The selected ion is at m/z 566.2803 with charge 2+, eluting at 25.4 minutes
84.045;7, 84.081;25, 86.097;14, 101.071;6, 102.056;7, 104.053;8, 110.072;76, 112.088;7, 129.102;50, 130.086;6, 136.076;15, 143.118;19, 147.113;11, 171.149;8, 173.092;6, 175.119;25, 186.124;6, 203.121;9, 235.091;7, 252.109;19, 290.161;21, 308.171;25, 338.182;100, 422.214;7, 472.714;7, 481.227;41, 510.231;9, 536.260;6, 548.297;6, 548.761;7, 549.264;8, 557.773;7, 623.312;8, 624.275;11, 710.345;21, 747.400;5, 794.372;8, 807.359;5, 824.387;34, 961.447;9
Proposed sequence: GIHNSIGDYR
Certainty: high, 99%
Elemental formula: C48H74N16O16
Calculated mass: 1130.5469 Da
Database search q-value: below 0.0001
Protein match: Desmoplakin (DSP, P15924)
Position in protein: 223-232
Species: Homo sapiens
Neutral mass: 1130.546 Da
Order taken from the database: G1-I2, G7-D8
Explained peaks:
175.119 → y1
338.182 → y2
510.231 → y4
623.312 → y5
710.345 → y6
824.387 → y7
961.447 → y8
481.227 → y8^2+
308.171 → b3
422.214 → b4
794.372 → b8
807.359 → y7-NH3
472.714 → y8-NH3^2+
290.161 → b3-H2O
143.118 → a2
252.109 → int(HN)
86.097 → imm(L/I)
110.072 → imm(H)
112.088 → imm(R-NH3)
136.076 → imm(Y)

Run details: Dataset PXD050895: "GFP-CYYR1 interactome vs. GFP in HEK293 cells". Species sampled: Homo sapiens. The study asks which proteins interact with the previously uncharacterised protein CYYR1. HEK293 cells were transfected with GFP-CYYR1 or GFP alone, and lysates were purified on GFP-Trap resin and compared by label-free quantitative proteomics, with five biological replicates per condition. Experimental condition: strain: HEK293; material: cell lysate; extract: GFP-Trap affinity pull-down. For digestion, trypsin was used. The peptide ions were fragmented by HCD; the mass spectrometer was Q Exactive HF-X.